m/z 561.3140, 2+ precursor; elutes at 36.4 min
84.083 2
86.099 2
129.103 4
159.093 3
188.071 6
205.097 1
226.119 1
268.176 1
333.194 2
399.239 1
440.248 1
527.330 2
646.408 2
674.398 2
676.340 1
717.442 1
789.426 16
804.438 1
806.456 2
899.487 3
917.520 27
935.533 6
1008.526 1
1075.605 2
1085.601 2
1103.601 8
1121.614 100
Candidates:
1. IERKFDKW 99%
Matched intensity: 79%
From protein: U4/U6 small nuclear ribonucleoprotein Prp31 (PRPF31, Q8WWY3)
Location: 324-331
Species: Homo sapiens
Order taken from the database: none
Peak identities: 205.097 [y1] | 333.194 [y2] | 440.248 [y6 2+] | 1008.526 [y7] | 399.239 [b3] | 527.330 [b4] | 674.398 [b5] | 789.426 [b6] | 917.520 [b7] | 646.408 [a5] | 1121.614 [precursor] | 159.093 [Imm-W]

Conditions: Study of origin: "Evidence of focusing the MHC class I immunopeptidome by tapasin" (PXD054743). Organism(s): Homo sapiens. The study asks whether the peptide-editing chaperone tapasin focuses the MHC class I peptide repertoire toward high-affinity ligands. MHC class I peptides were eluted from 721.220 cells engineered to express tapasin and one of three closely related allomorphs: HLA-B*44:02 (tapasin dependent), HLA-B*44:05 (tapasin independent) or HLA-B*44:05 W147A (tapasin dependent). The peptides of each line were fractionated into pools and analysed by mass spectrometry. The sample: strain: LCL 721.220; material: B-lymphoblast cell line; genotype: HLA-B*44:02 with tapasin; extract: MHC class I immunoaffinity purified peptides, acid eluted; fraction: 7. Was there a digestion step? No, the peptides were measured without protease treatment. Which instrument? TripleTOF 5600.